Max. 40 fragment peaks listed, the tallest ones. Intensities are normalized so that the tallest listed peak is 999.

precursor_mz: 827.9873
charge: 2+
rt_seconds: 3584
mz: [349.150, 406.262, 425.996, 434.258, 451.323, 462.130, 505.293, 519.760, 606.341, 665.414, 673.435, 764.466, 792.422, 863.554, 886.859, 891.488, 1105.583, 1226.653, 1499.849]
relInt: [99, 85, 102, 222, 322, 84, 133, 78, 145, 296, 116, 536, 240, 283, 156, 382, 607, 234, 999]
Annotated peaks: 451.323 = y(1) +K(tmtpro) | 665.414 = y(3) +DV | 863.554 = y(5) +VV | 434.258 = b(1) +(tmtpro)-E | 505.293 = b(2) +A | 606.341 = b(3) +T | 792.422 = b(4) +W | 891.488 = b(5) +V | 1105.583 = b(7) +VD | 406.262 = a(1)
Possible peptides:
1) (tmtpro)-EATWVVDVK(tmtpro) (prob. 99%)
Mods: a TMTpro tag on the N-terminus and a TMTpro tag on K9
Molecular formula: C64[13C]14H125N13[15N]4O21
Precursor mass error: +0.8 ppm
Matched intensity: 53%
Backbone bonds with an ion: 8 of 8
Source protein: Sterol carrier protein 2 (SCP2, P22307)
Taxon: Homo sapiens
Neutral mass: 1653.960 Da
Order not shown by the fragments: none

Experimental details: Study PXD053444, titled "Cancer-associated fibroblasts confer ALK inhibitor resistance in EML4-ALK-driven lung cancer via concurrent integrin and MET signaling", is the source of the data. The sample comes from Homo sapiens. Sample conditions: run type: fraction series; extract: whole proteome (no phospho-enrichment); tmt channels: vehicle (DMSO) or ALK inhibitor (AL1), monoculture or coculture with fibroblasts, 4 replicates each; fraction: 15. The proteins were cleaved with trypsin. What were the spectra measured on? Q Exactive.